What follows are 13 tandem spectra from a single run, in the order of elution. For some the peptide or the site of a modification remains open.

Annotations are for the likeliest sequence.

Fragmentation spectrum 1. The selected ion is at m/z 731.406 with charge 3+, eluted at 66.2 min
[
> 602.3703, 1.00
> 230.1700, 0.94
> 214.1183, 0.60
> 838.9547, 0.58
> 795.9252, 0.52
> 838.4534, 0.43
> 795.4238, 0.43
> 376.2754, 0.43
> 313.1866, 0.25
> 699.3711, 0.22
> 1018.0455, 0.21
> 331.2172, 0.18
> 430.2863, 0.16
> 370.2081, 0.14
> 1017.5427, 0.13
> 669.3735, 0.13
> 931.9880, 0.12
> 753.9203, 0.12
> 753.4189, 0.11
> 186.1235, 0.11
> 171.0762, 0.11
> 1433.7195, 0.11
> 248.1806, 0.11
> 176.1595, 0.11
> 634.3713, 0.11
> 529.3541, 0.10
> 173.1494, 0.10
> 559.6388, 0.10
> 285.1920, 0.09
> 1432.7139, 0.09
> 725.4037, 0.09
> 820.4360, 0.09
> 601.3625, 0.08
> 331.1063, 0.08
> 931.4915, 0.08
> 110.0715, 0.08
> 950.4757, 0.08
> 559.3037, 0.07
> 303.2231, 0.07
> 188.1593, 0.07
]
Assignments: y1 +K(tmt) (376.2754), y3 +PE (602.3703), b1 +(tmt)-T (331.2172), b2 +V (430.2863), b3 +V (529.3541), b7^2 (601.3625), b11^2 (795.4238), a1 (303.2231), precursor-17^3 (725.4037), tag ion (230.1700), b11^2+i (795.9252)
Candidate: (tmt)-TVVGK(tmt)EEEGSDPEK(tmt) selected as M+1 - 0.85; none of these - 0.15

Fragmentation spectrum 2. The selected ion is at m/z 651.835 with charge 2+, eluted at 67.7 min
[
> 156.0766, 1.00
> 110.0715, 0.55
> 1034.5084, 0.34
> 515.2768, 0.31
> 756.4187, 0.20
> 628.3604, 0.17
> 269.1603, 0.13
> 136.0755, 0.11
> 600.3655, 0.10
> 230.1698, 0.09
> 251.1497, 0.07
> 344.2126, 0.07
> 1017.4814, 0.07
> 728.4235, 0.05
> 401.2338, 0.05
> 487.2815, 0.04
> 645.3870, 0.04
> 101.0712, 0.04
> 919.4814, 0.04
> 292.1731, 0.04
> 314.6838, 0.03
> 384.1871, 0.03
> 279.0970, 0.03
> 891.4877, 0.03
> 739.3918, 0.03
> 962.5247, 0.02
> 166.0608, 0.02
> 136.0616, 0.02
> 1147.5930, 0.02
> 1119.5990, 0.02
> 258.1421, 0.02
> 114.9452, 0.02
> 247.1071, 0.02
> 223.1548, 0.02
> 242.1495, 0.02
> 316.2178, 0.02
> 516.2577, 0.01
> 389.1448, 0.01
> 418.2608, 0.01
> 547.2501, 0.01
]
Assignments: y1 +H (156.0766), y2 +L (269.1603), y3 +D (384.1871), y4 +Y (547.2501), b1 +(tmt)-N (344.2126), b2 +G (401.2338), b3 +N (515.2768), b4 +L (628.3604), b5 +Q (756.4187), b6 +Y (919.4814), b7 +D (1034.5084), b8 +L (1147.5930), y2-18 (251.1497), b5-17 (739.3918), b7-17 (1017.4814), a1 (316.2178), a3 (487.2815), a4 (600.3655), a5 (728.4235), a6 (891.4877), a8 (1119.5990), internal LQ (242.1495), internal YD (279.0970), imm Q (101.0712), imm H (110.0715), imm Y (136.0755), tag ion (230.1698)
Candidate: (tmt)-NGNLQYDLH - 0.99

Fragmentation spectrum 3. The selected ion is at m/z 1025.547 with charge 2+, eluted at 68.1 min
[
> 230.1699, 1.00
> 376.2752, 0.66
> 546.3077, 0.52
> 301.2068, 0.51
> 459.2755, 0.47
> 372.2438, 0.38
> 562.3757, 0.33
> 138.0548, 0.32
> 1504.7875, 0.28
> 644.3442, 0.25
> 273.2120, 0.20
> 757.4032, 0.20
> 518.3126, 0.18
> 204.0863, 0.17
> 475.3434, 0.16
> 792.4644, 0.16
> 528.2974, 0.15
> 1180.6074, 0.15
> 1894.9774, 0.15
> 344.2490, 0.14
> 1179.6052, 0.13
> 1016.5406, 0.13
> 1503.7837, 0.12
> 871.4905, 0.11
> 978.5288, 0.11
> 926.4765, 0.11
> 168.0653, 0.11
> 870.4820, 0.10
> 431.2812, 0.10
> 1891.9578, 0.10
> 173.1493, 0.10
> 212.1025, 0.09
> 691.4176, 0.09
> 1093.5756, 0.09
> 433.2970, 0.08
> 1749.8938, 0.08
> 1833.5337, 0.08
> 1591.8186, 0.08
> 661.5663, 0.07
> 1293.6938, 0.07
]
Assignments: y1 +K(tmt) (376.2752), y2 +V (475.3434), y3 +S (562.3757), y4 +E (691.4176), y5 +T (792.4644), y7 +GE (978.5288), y9 +SN (1179.6052), y12 +PNL (1503.7837), b1 +(tmt)-A (301.2068), b2 +A (372.2438), b3 +S (459.2755), b4 +S (546.3077), b6 +PN (757.4032), b7 +L (870.4820), b4-18 (528.2974), a1 (273.2120), a2 (344.2490), a3 (431.2812), a4 (518.3126), precursor-17^2 (1016.5406), internal PN (212.1025), tag ion (230.1699), b7+i (871.4905), y9+i (1180.6074), y12+i (1504.7875)
Candidate: (tmt)-AASSPNLSNGETESVK(tmt) selected as M+1 - 0.99

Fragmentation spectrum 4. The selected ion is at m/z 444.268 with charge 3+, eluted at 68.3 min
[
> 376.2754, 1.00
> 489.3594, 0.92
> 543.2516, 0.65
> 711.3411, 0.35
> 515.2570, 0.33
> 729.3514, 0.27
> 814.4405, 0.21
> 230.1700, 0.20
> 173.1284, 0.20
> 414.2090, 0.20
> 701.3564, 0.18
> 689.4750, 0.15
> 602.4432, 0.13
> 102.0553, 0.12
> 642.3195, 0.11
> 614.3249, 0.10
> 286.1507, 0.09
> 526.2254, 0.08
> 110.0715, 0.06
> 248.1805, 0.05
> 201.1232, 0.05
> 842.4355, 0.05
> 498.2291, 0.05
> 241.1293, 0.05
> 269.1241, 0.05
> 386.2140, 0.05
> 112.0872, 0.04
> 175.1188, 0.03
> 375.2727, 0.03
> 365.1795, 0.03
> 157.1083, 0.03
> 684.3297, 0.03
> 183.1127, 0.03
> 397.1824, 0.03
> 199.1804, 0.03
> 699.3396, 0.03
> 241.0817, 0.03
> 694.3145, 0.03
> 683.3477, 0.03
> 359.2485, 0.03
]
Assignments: y1 +K(tmt) (376.2754), y2 +L (489.3594), y3 +I (602.4432), y4 +S (689.4750), b2 +RE (286.1507), b3 +Q (414.2090), b4 +E (543.2516), b5 +V (642.3195), b6 +S (729.3514), b6^2 (365.1795), b7 +I (842.4355), y1-17 (359.2485), b2-17 (269.1241), b3-17 (397.1824), b4-17 (526.2254), b6-18 (711.3411), a3 (386.2140), a4 (515.2570), a5 (614.3249), a6 (701.3564), a7 (814.4405), internal SI-28 (173.1284), internal SI-18 (183.1127), internal SI (201.1232), imm E (102.0553), imm R-17 (112.0872), tag ion (230.1700)
Candidate: REQEVSILK(tmt) - 0.99

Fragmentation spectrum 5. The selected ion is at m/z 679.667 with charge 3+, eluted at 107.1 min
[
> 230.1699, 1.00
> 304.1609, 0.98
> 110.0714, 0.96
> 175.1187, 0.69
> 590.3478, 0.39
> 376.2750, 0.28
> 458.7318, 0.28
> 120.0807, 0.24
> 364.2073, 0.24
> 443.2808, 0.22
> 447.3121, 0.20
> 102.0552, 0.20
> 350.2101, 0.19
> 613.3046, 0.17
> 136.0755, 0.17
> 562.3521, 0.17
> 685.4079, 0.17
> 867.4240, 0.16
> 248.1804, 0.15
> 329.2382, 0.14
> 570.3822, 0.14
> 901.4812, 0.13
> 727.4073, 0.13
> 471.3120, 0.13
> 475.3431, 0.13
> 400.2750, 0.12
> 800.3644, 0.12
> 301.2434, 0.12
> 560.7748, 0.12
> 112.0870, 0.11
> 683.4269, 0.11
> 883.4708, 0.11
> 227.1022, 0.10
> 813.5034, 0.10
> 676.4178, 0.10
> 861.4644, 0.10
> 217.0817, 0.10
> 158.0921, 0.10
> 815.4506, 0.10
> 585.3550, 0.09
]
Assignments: y1 +R (175.1187), y2 +E (304.1609), y8^2 (458.7318), b1 +(tmt)-V (329.2382), b2 +N (443.2808), b3 +F (590.3478), b4 +H (727.4073), b4^2 (364.2073), b7^2 +MFD (560.7748), y1-17 (158.0921), y7-17 (800.3644), a1 (301.2434), a3 (562.3521), imm E (102.0552), imm H (110.0714), imm R-17 (112.0870), imm F (120.0807), tag ion (230.1699)
Candidate: (tmt)-VNFHMFDVGGQRDER selected as M+1 - 0.98

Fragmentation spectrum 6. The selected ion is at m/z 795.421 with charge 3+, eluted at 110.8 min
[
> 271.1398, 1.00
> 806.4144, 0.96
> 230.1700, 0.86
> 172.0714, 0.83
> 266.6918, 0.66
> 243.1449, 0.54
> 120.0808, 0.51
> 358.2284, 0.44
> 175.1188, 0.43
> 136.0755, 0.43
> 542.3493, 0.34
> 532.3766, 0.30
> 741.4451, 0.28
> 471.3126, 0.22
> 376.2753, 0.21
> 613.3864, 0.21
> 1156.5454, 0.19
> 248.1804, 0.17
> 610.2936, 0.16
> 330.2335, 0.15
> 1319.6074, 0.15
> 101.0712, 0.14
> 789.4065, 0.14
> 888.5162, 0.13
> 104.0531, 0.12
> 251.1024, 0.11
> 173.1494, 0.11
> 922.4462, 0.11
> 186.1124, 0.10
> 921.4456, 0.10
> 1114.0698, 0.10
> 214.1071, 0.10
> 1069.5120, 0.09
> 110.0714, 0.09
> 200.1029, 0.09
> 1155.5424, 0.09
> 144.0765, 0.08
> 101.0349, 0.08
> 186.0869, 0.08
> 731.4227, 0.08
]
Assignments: y1 +R (175.1188), y2 +K(tmt) (532.3766), y2^2 (266.6918), b1 +(tmt)-Q (358.2284), b2 +L (471.3126), b3 +A (542.3493), b4 +A (613.3864), b5 +Q (741.4451), b6 +F (888.5162), a1 (330.2335), internal AAQ (271.1398), imm Q (101.0712), imm M (104.0531), imm F (120.0808), tag ion (230.1700)
Candidate: (tmt)-QLAAQFMNGSLSEEDK(tmt)R selected as M+2 - 0.85; (tmt)-QLAAQFMN(deam)GSLSEEDK(tmt)R selected as M+1 - 0.10

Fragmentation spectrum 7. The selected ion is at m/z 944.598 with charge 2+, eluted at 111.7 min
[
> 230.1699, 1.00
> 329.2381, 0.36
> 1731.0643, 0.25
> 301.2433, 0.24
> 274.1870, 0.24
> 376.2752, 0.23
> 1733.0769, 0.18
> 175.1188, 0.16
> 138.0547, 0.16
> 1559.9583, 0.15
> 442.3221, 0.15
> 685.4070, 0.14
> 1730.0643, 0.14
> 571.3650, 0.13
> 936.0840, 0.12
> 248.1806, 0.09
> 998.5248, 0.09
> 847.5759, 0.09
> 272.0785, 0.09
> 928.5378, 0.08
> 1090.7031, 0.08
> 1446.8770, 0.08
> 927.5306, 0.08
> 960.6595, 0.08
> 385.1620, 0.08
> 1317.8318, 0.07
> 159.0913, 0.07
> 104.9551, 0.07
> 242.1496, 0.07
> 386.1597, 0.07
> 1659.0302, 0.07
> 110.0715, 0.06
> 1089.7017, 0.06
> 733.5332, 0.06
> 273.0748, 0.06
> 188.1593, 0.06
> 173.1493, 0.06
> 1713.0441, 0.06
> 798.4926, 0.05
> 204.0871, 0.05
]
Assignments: y1 +K(tmt) (376.2752), y2 +K(tmt) (733.5332), y3 +N (847.5759), y4 +L (960.6595), y5 +E (1089.7017), b1 +(tmt)-V (329.2381), b2 +L (442.3221), b3 +E (571.3650), b4 +N (685.4070), b5 +I (798.4926), b6 +E (927.5306), a1 (301.2433), tag ion (230.1699), b6+i (928.5378), y5+i (1090.7031)
Candidate: (tmt)-VLENIELNK(tmt)K(tmt) selected as M+1 - 0.99

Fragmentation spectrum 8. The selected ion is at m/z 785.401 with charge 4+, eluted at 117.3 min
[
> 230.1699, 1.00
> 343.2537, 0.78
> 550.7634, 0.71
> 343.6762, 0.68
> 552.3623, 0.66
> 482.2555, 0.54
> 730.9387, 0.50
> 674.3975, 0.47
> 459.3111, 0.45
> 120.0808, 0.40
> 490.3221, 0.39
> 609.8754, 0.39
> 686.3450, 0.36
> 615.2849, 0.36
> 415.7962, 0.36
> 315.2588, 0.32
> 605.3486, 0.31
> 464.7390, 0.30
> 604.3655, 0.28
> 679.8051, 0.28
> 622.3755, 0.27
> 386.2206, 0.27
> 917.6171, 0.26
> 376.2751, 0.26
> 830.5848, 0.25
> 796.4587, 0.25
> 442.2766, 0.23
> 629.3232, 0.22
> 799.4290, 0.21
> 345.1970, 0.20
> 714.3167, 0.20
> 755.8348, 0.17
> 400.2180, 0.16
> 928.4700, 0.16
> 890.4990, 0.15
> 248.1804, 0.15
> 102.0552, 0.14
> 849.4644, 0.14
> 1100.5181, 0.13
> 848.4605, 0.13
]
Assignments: y1 +K(tmt) (376.2751), y3 +PK(tmt) (830.5848), y3^2 (415.7962), y4 +S (917.6171), y4^2 (459.3111), y6^2 +SV (552.3623), y7^2 +D (609.8754), y8^2 +E (674.3975), y9^2 +L (730.9387), y10^2 +M (796.4587), y12^2 +ST (890.4990), b1 +(tmt)-D (345.1970), b2 +H (482.2555), b3 +F (629.3232), b4 +G (686.3450), b4^2 (343.6762), b5 +L (799.4290), b5^2 (400.2180), b6 +E (928.4700), b6^2 (464.7390), b8 +GD (1100.5181), b8^2 (550.7634), b9^2 +E (615.2849), b10^2 +E (679.8051), b11-18^2 (714.3167), imm E (102.0552), imm F (120.0808), tag ion (230.1699)
Candidate: (tmt)-DHFGLEGDEESTMLEDSVSPK(tmt)K(tmt) selected as M+1 - 0.99

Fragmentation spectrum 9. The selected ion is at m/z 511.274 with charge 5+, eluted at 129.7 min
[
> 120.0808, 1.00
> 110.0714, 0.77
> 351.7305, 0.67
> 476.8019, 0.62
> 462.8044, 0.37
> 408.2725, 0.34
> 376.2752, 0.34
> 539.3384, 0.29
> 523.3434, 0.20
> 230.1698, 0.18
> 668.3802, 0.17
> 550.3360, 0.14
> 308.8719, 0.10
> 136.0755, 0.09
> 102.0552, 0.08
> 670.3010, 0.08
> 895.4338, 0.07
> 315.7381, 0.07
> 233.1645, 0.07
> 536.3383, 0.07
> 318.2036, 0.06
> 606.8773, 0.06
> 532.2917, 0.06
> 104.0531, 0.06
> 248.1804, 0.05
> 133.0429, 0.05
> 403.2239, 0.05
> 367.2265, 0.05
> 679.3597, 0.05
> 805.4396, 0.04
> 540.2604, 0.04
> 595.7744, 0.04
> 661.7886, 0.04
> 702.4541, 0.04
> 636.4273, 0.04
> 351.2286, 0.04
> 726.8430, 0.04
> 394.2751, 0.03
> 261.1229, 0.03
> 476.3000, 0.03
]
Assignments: y1 +K(tmt) (376.2752), y2 +Y (539.3384), y3 +E (668.3802), y4 +H (805.4396), y4^2 (403.2239), y6^2 +C(cam)N (540.2604), y8^2 +ME (670.3010), y9^2 +L (726.8430), b2 +(tmt)-K(tmt)D (702.4541), b2^2 (351.7305), b3^2 +L (408.2725), b4^2 +H (476.8019), b4^3 (318.2036), b5^2 +F (550.3360), b5^3 (367.2265), b6^2 +L (606.8773), y7-18^2 (595.7744), y8-17^2 (661.7886), imm E (102.0552), imm M (104.0531), imm H (110.0714), imm F (120.0808), imm C(cam) (133.0429), imm Y (136.0755), tag ion (230.1698)
Candidate: (tmt)-K(tmt)DLHFLMEC(cam)NHEYK(tmt) selected as M+1 - 0.99

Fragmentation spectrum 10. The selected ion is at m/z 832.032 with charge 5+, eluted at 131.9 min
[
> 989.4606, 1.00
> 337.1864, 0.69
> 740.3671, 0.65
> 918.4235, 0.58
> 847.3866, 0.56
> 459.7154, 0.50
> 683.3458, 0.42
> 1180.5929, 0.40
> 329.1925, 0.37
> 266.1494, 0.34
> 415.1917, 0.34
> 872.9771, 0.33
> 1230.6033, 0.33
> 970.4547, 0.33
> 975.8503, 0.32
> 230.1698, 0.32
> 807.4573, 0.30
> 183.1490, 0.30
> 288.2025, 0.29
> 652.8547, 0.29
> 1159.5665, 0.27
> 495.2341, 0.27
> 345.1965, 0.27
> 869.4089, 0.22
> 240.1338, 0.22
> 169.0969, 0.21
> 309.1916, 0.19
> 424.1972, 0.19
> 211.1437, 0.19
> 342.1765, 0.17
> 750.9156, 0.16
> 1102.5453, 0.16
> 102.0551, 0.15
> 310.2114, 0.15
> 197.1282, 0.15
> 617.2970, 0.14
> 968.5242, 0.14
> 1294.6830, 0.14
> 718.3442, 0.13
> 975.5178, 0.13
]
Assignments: y3 +GPR (329.1925), y7 (683.3458), y7^2 (342.1765), y8 +G (740.3671), y9 +E (869.4089), y10 +T (970.4547), y12 +PL (1180.5929), y23^2 (1294.6830), y27^3 (975.5178), b3 +(tmt)-EEE (617.2970), b4 +T (718.3442), b5 +E (847.3866), b6 +A (918.4235), b7 +A (989.4606), b8 +I (1102.5453), b9 +G (1159.5665), b10 +A (1230.6033), internal AP (169.0969), internal PL-28 (183.1490), internal PV (197.1282), internal PL (211.1437), internal PAA (240.1338), internal APP (266.1494), internal PVL (310.2114), internal APPA (337.1864), imm E (102.0551), tag ion (230.1698), y27^3+i (975.8503)
Candidate: (tmt)-EEETEAAIGAPPAAPEGPETK(tmt)PVLMPLTEGPGAEGPR selected as M+2 - 0.90

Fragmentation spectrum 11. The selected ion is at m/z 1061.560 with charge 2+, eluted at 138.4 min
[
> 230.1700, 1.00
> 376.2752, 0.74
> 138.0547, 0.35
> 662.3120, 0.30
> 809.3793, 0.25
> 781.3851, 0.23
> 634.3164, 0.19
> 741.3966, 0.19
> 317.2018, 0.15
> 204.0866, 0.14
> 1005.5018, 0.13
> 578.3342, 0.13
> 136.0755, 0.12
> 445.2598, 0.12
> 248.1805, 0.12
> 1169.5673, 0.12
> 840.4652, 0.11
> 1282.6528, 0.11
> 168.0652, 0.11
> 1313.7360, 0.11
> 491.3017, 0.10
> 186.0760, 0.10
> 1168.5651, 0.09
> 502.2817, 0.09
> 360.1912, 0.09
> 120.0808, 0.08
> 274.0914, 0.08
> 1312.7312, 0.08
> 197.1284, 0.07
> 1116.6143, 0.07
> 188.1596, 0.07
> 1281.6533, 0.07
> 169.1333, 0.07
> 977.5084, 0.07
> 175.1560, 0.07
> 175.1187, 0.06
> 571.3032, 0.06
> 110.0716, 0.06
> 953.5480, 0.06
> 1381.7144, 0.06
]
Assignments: y1 +K(tmt) (376.2752), y2 +D (491.3017), y3 +S (578.3342), y4 +Y (741.3966), y5 +V (840.4652), y6 +L (953.5480), y7 +Y (1116.6143), y9 +PV (1312.7312), b1 +(tmt)-S (317.2018), b2 +Q (445.2598), b3 +G (502.2817), b4 +C(cam) (662.3120), b5 +F (809.3793), b7 +PV (1005.5018), b8 +Y (1168.5651), b9 +L (1281.6533), a4 (634.3164), a5 (781.3851), a7 (977.5084), internal PV-28 (169.1333), internal PV (197.1284), internal PVY (360.1912), imm F (120.0808), imm Y (136.0755), tag ion (230.1700), b8+i (1169.5673), b9+i (1282.6528), y9+i (1313.7360)
Candidate: (tmt)-SQGC(cam)FPVYLVYSDK(tmt) selected as M+1 - 0.99

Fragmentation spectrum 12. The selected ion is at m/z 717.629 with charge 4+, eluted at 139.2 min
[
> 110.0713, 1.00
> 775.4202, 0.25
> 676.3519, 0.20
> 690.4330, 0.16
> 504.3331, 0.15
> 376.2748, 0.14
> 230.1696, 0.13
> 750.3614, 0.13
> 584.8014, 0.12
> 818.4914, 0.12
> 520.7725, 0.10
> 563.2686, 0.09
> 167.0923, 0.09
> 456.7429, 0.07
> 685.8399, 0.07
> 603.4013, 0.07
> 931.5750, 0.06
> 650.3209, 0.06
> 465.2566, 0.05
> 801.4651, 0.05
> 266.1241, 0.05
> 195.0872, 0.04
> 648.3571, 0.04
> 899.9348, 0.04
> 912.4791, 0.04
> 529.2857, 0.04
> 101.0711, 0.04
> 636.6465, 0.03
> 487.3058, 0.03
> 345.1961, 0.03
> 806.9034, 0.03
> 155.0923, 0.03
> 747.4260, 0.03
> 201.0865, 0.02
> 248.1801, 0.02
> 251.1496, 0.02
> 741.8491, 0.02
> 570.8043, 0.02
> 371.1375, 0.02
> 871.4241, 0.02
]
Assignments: y1 +K(tmt) (376.2748), y2 +Q (504.3331), y3 +V (603.4013), y4 +S (690.4330), y5 +Q (818.4914), y6 +L (931.5750), b1 +(tmt)-D (345.1961), b3 +MS (563.2686), b4 +L (676.3519), b5 +V (775.4202), b6 +H (912.4791), b6^2 (456.7429), b7^2 +Q (520.7725), b8^2 +Q (584.8014), b9^2 +M (650.3209), b10^2 +A (685.8399), b11^2 +E (750.3614), b12^2 +L (806.9034), b13^2 +E (871.4241), b14^2 +G (899.9348), y2-17 (487.3058), y5-17 (801.4651), b11-17^2 (741.8491), a4 (648.3571), a5 (747.4260), internal GH-28 (167.0923), internal GH (195.0872), internal AE (201.0865), internal HL (251.1496), internal HQ (266.1241), imm Q (101.0711), imm H (110.0713), tag ion (230.1696)
Candidate: (tmt)-DMSLVHQQMAELEGHLQSVQK(tmt) selected as M+1 - 0.99

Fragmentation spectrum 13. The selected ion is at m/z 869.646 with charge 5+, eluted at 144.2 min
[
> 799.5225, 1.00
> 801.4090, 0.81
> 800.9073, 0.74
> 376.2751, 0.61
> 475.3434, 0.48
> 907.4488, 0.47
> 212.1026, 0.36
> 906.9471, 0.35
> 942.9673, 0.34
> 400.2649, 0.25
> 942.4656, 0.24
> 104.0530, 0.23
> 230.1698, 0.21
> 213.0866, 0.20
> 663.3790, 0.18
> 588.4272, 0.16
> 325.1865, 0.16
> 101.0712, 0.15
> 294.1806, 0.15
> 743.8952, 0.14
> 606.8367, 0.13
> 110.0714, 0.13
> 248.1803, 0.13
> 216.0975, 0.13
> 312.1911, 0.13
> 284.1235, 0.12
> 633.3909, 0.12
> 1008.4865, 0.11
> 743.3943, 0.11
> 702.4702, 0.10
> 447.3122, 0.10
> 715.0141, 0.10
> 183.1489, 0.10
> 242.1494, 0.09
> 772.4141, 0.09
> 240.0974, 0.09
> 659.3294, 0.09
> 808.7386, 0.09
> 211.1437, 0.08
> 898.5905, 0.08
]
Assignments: y1 +K(tmt) (376.2751), y2 +V (475.3434), y3 +I (588.4272), y4 +N (702.4702), y5 +P (799.5225), y5^2 (400.2649), y6 +V (898.5905), b8^2 (606.8367), b9^2 +L (663.3790), b10^2 +C(cam) (743.3943), b11^2 +D (800.9073), b13^2 +PD (906.9471), b14^2 +A (942.4656), internal PL-28 (183.1489), internal PL (211.1437), internal PN (212.1026), internal DP (213.0866), internal QS (216.0975), internal LQ (242.1494), internal PDA (284.1235), internal TPL-18 (294.1806), internal TPL (312.1911), internal PVQ (325.1865), imm Q (101.0712), imm M (104.0530), tag ion (230.1698), b10^2+i (743.8952), b11^2+i (801.4090), b13^2+i (907.4488), b14^2+i (942.9673)
Candidate: (tmt)-QTRPVQSWLC(cam)DPDAMEQGDTPLTMLQSQVPNIVK(tmt) selected as M+3 - 0.65; (tmt)-QTRPVQSWLC(cam)DPDAMEQ(deam)GDTPLTMLQSQVPNIVK(tmt) selected as M+2 - 0.10; (tmt)-QTRPVQSWLC(cam)DPDAMEQGDTPLTMLQ(deam)SQVPNIVK(tmt) selected as M+2 - 0.10; (tmt)-QTRPVQSWLC(cam)DPDAMEQGDTPLTMLQSQ(deam)VPNIVK(tmt) selected as M+2 - 0.05

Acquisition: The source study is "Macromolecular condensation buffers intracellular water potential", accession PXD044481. The sample originates from Mus musculus. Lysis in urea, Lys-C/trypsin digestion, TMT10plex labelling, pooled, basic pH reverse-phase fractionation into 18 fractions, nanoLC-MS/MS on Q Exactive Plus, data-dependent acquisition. Conditions of this sample: material: primary lung fibroblasts; tmt channels: control, hypoosmotic, hyperosmotic, low temperature, high temperature (duplicates) mixed in one run. enzyme=trypsin. Method used for fragmentation: HCD.